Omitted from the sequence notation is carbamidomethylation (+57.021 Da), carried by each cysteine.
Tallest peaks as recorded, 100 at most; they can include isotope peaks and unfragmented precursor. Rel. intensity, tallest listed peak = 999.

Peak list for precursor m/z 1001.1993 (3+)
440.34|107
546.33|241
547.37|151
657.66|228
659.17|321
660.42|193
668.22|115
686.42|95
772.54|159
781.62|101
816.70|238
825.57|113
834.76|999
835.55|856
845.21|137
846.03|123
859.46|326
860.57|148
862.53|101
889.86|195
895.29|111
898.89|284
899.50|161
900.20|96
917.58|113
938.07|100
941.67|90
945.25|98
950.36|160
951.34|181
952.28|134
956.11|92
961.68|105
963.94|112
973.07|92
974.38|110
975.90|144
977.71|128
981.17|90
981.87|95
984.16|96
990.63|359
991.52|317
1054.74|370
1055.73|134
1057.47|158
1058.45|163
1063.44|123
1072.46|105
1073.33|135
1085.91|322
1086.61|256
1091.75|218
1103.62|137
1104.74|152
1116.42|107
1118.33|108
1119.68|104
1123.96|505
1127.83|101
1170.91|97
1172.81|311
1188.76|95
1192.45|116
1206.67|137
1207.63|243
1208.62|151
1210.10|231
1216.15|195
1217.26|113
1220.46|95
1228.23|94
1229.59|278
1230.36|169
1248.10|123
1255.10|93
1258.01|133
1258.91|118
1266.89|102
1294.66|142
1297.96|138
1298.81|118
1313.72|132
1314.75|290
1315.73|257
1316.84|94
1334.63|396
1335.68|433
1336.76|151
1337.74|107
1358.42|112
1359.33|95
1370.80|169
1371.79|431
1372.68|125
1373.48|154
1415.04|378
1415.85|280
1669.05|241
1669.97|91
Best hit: MLEVFM(+15.99)KPTIQPEAGPLLMSLLEEIR (90%); else M(+15.99)LEVFMKPTIQPEAGPLLMSLLEEIR (5%)
These differ only in where the modification sits.
Modified residues: oxidation on M6
Chemical formula: C135H225N31O39S3
Calculated monoisotopic mass: 3000.5738 Da
Mass error: +0.8 ppm
Backbone bonds with an ion: 13 of 25
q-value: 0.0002
Observed mass: 3000.576 Da
Order taken from the database: M1-E3, V4-M6, P8-I10, P12-A14, P16-L17, E23-R26
What each peak is, assuming the first: 546.33 -> y4; 659.17 -> y5; 772.54 -> y6; 816.70 -> b14 2+; 834.76 -> y15 2+; 845.21 -> b15 2+; 859.46 -> y7; 860.57 -> y7 13C; 895.29 -> b7; 974.38 -> b8-H2O; 990.63 -> y8; 1086.61 -> y9-NH3; 1103.62 -> y9; 1118.33 -> y20 2+; 1206.67 -> b10; 1313.72 -> y11; 1314.75 -> y23 2+; 1334.63 -> b11; 1370.80 -> y12

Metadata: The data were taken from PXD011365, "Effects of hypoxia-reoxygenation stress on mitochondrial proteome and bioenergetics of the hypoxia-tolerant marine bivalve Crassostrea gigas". The origin of the sample is Magallana gigas. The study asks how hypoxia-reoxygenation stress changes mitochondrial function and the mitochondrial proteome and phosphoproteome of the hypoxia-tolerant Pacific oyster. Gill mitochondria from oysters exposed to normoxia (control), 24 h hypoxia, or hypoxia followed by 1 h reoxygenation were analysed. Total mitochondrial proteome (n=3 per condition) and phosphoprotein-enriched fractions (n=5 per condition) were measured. Sample conditions: material: gill mitochondria; extract: phosphoprotein-enriched mitochondrial proteins. The digestion used trypsin. Expect fragment mass errors of up to 0.5 m/z.